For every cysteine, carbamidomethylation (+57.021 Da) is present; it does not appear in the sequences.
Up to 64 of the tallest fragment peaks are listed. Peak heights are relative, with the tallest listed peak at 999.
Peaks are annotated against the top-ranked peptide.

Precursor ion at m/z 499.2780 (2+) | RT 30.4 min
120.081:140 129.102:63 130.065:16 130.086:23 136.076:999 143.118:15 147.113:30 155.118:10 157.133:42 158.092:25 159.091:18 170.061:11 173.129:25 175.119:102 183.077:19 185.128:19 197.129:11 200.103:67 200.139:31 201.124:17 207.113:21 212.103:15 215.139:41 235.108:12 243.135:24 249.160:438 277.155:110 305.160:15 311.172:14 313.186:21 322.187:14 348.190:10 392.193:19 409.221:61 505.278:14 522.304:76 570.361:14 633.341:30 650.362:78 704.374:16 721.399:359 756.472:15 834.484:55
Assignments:
mz,ion
120.081,imm(F)
136.076,imm(Y)
157.133,internal LA-CO
158.092,y1-NH3
173.129,internal LS-CO
175.119,y1
185.128,internal LA
200.103,internal AQ
201.124,internal LS
207.113,internal SF-CO
235.108,internal SF
249.160,a2
277.155,b2
305.160,y2-NH3
313.186,internal LAQ
322.187,y2
348.190,b3
392.193,y3-NH3
409.221,y3
505.278,y4-NH3
522.304,y4
633.341,y5-NH3
650.362,y5
704.374,y6-NH3
721.399,y6
834.484,y7
First choice: YLAQLSFR
P(correct): 0.99
Mods: none
Intensity explained: 88%
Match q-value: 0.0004
Observed mass: 996.541 Da
Residues the ladder does not order: none

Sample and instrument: For digestion, trypsin was used. Setup: Q Exactive HF, HCD.